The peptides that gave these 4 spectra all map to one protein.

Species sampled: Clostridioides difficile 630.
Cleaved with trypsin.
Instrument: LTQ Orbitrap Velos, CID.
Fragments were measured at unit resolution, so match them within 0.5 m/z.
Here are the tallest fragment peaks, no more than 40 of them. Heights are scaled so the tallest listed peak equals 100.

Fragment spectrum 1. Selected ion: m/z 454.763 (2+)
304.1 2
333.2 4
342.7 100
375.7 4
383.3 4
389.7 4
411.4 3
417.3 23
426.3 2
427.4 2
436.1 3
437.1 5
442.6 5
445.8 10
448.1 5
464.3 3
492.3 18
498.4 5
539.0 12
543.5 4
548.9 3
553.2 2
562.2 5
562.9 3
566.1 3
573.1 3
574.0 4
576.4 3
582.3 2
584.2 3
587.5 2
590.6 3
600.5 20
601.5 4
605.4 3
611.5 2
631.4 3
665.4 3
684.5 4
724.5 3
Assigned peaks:
  417.3 y3 +LER
  684.5 y6 +PGI
  342.7 y6++
  492.3 b5
  605.4 b6 +L
  445.8 precursor-H2O++
Peptide: (-17.03)-QIPGILER, probable, 90%

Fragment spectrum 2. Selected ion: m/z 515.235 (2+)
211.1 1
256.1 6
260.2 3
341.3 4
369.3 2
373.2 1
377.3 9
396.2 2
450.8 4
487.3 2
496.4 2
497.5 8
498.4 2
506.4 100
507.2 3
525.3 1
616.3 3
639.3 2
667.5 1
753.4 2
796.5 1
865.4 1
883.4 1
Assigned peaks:
  373.2 y3 +PEK
  487.3 y4 +N
  616.3 y5 +E
  753.4 y6 +H
  377.3 y6++
  450.8 y7++ +F
  260.2 b2-NH3
  396.2 b3-H2O
  525.3 b4-H2O
  639.3 b5-H2O
  865.4 b7-H2O
  506.4 precursor-H2O++
Peptide: EFHENPEK, secure, 99%

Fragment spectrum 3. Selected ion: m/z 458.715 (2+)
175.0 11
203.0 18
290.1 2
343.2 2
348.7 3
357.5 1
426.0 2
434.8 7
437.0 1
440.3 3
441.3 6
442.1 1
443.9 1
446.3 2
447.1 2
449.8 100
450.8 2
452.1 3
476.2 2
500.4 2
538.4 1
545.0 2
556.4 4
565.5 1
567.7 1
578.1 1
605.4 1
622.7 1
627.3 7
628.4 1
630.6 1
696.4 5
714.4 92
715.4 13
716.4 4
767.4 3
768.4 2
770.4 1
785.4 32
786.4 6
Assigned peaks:
  441.3 y3 +FFK
  556.4 y4 +D
  627.3 y5 +A
  714.4 y6 +S
  785.4 y7 +A
  203.0 b2 +MA
  696.4 y6-H2O
  348.7 y6-H2O++
  767.4 y7-H2O
  175.0 a2
  449.8 precursor-H2O++
  442.1 y3 M+1
  628.4 y5 M+1
  715.4 y6 M+1
  786.4 y7 M+1
Peptide: MASADFFK, secure, 99%

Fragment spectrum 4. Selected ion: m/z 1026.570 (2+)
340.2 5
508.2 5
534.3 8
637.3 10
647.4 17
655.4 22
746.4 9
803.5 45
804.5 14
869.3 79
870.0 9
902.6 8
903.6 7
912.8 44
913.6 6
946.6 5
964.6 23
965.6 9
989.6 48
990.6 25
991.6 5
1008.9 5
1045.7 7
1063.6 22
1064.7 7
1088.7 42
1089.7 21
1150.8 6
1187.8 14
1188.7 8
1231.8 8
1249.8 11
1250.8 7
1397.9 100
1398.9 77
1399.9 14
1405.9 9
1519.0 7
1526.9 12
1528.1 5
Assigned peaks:
  534.3 y5
  647.4 y6 +L
  746.4 y7 +V
  803.5 y8 +G
  902.6 y9 +V
  989.6 y10 +S
  1088.7 y11 +V
  1187.8 y12 +V
  1397.9 y14 +PL
  1526.9 y15 +E
  869.3 y17++ +PL
  912.8 y18++ +S
  655.4 b6
  964.6 b9 +PLV
  1063.6 b10 +V
  1150.8 b11 +S
  1249.8 b12 +V
  1405.9 b14 +GV
  1519.0 b15 +L
  508.2 b5-H2O
  637.3 b6-H2O
  946.6 b9-H2O
  1045.7 b10-H2O
  1231.8 b12-H2O
  804.5 y8 M+1
  965.6 b9 M+1
  990.6 y10 M+1
  1064.7 b10 M+1
  1089.7 y11 M+1
  1188.7 y12 M+1
  1250.8 b12 M+1
  1398.9 y14 M+1
  1528.1 y15 M+1
Peptide: EVSPLEPLVVSVGVLNSGTR, secure, 99%

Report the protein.
Peptidase, M20D family (CD630_10860, Q18AU1).

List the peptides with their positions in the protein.
EFHENPEK (20-27), MASADFFK (178-185), EVSPLEPLVVSVGVLNSGTR (222-241), QIPGILER (265-272).

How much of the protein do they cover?
Coverage = 44/387 residues = 11%.